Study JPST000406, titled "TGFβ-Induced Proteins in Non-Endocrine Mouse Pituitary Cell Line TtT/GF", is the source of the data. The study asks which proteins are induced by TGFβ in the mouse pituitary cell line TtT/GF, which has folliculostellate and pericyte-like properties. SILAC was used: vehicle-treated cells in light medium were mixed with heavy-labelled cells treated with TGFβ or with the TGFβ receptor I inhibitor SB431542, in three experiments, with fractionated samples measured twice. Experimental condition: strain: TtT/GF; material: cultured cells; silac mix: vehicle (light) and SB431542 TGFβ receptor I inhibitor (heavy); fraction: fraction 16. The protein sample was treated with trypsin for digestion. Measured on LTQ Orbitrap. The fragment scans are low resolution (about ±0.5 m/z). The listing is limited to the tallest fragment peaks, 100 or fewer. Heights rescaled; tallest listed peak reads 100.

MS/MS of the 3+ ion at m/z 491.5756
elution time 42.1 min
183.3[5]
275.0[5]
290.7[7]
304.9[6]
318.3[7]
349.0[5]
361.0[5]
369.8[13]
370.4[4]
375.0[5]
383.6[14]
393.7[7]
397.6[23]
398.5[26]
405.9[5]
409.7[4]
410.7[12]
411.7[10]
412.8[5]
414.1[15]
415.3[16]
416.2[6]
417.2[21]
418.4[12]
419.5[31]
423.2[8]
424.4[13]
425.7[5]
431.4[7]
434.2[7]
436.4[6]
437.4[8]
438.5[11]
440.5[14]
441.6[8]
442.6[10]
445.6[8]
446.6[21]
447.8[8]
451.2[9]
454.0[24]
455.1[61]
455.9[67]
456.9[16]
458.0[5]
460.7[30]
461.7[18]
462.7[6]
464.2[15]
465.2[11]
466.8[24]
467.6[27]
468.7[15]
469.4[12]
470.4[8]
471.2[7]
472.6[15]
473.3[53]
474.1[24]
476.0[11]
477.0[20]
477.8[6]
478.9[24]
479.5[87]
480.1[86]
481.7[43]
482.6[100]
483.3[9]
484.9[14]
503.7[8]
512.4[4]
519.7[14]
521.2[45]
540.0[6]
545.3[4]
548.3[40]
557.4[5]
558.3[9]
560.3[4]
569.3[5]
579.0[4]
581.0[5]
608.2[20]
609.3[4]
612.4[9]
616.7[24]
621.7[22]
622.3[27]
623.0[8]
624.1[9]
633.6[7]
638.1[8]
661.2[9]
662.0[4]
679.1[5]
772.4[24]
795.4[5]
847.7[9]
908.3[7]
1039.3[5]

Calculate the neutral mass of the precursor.
1471.705 Da, the result of (m/z minus 1.00728) times 3.

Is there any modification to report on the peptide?
Yes, namely a heavy SILAC label on R12.

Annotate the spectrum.
ion	m/z
y2+	318.3
y3+	417.2
y4+	548.3
y6++	424.4
y8++	521.2
y10++	622.3
b4-H2O+	414.1
b5-H2O+	471.2

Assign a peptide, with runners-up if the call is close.
QTSDGHWLMVHR[Label:13C(6)]
Confidence in the match: confident

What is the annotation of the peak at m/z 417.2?
For m/z 417.2, the assignment is y3+: the last 3 residues (VHR), charge 1+.